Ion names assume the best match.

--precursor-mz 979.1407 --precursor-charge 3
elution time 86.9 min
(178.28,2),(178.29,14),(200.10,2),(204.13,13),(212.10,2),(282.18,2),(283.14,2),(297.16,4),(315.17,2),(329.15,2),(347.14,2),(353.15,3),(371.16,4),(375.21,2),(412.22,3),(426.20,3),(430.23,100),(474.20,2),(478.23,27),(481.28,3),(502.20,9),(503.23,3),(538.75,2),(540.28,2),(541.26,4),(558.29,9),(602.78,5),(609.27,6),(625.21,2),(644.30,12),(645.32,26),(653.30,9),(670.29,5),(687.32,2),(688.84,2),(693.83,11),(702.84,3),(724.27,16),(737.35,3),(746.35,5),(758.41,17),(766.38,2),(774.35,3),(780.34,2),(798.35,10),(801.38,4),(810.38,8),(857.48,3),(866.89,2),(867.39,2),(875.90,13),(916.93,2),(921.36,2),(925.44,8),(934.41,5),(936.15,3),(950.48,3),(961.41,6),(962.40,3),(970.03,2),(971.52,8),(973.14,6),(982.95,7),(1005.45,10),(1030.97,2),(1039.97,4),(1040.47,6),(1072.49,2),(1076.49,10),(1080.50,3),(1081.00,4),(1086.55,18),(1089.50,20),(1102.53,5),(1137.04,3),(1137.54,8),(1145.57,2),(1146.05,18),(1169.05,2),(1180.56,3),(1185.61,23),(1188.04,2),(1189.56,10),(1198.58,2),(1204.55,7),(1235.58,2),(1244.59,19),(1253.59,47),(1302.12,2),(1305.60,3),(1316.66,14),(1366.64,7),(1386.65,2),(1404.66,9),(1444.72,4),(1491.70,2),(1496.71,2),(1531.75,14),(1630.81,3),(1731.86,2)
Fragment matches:
ion	m/z
y_2	204.13
y_4	430.23
y_5	558.29
y_6	645.32
y_7	758.41
y_8	857.48
y_9	971.52
y_10	1086.55
y_11	1185.61
y_12	1316.66
y_13	1444.72
y_14	1531.75
y_14++	766.38
y_15	1630.81
y_16	1731.86
b_5	625.21
b_6	724.27
b_8	934.41
b_9	1005.45
b_9++	503.23
b_10	1076.49
b_10++	538.75
b_11	1204.55
b_11++	602.78
b_12	1305.60
b_12++	653.30
b_13	1404.66
b_13++	702.84
b_14	1491.70
b_14++	746.35
b_15++	810.38
b_16++	875.90
b_17++	925.44
b_18++	982.95
b_19++	1039.97
b_20++	1089.50
b_21++	1146.05
b_22++	1189.56
b_23++	1253.59
b_24++	1302.12
b_25++	1366.64
y_3-H2O	315.17
y_4-H2O	412.22
y_5-H2O	540.28
y_5-NH3	541.26
b_12-H2O++	644.30
b_13-H2O	1386.65
b_13-H2O++	693.83
b_14-H2O++	737.35
b_15-H2O++	801.38
b_16-H2O++	866.89
b_16-NH3++	867.39
b_17-NH3++	916.93
b_19-H2O++	1030.97
b_20-H2O++	1080.50
b_20-NH3++	1081.00
b_21-H2O++	1137.04
b_21-NH3++	1137.54
b_22-H2O++	1180.56
b_23-H2O++	1244.59
p-H2O+++	973.14
int AQ	200.10
int PLA	282.18
int VDN	329.15
int SQM	347.14
int QMVD	474.20
int PLAAQ	481.28
b_19++ 13C	1040.47
Matches:
* C(cam)PDHDVPLAAQTVSQMVDNVLSQPEGK: good, 85%
* PC(cam)DHDVPLAAQTVSQMVDNVLSQPEGK: speculative, 15%
The peaks leave doubt about the order of one residue pair.
PTMs: carbamidomethylation on C1; Precursor error: +5.1 ppm; Share of listed intensity explained: 81%; Bonds covered: 20 of 26; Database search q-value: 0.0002; Species: Escherichia coli; Measured neutral mass: 2934.400 Da; Order not shown by the fragments: C1-D5, P7-L8, G26-K27

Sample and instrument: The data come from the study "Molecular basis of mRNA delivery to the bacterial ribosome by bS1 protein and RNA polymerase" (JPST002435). The sample was obtained from Escherichia coli. Recorded for this sample: fraction: peptide SEC fraction 8. Digestion was done with trypsin. Spectra were recorded on Orbitrap Fusion Lumos using HCD fragmentation.